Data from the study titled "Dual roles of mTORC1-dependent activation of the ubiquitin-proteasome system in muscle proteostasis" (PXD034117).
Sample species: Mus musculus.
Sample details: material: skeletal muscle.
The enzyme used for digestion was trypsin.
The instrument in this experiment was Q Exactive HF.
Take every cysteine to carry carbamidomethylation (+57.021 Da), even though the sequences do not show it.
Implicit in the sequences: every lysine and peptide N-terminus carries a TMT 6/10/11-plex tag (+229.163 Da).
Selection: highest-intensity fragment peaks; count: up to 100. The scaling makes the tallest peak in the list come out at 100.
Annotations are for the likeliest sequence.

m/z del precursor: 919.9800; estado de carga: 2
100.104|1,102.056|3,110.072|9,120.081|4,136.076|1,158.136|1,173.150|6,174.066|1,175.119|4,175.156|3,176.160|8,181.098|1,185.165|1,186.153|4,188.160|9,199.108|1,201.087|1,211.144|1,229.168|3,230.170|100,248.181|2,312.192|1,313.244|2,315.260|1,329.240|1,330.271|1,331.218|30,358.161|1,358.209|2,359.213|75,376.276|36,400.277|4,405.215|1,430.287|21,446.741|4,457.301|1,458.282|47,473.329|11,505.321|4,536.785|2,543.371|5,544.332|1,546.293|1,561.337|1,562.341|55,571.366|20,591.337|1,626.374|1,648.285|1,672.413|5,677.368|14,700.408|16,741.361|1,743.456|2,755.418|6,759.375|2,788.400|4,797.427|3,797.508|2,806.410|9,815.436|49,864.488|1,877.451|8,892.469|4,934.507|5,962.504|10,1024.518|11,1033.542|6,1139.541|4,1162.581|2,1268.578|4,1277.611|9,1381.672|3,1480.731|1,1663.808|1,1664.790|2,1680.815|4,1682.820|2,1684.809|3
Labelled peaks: 102.056 is E immonium, 120.081 is F immonium, 201.087 is internal-AE, 230.170 is intact tag, 331.218 is a(1), 358.161 is internal-LED, 359.213 is b(1), 376.276 is y(1), 430.287 is a(2), 458.282 is b(2), 505.321 is y(2), 543.371 is a(3), 544.332 is y(3)-H2O, 562.341 is y(3), 571.366 is b(3), 672.413 is a(4), 677.368 is y(4), 700.408 is b(4), 788.400 is y(5)-H2O, 797.427 is b(5)-H2O, 806.410 is y(5), 815.436 is b(5), 877.451 is y(6), 934.507 is a(6), 962.504 is b(6), 1024.518 is y(7), 1033.542 is b(7), 1139.541 is y(8), 1162.581 is b(8), 1268.578 is y(9), 1277.611 is b(9), 1381.672 is y(10), 1480.731 is y(11)
Peptide call: EVLEDFAEDGEK (prob. 0.99)
Modified residues: only the fixed ones | Chemical formula: C75[13C]8H129N15[15N]2O29 | Theoretical neutral mass: 1837.9351 Da | Share of listed intensity explained: 82% | Bond coverage: 11 of 11 | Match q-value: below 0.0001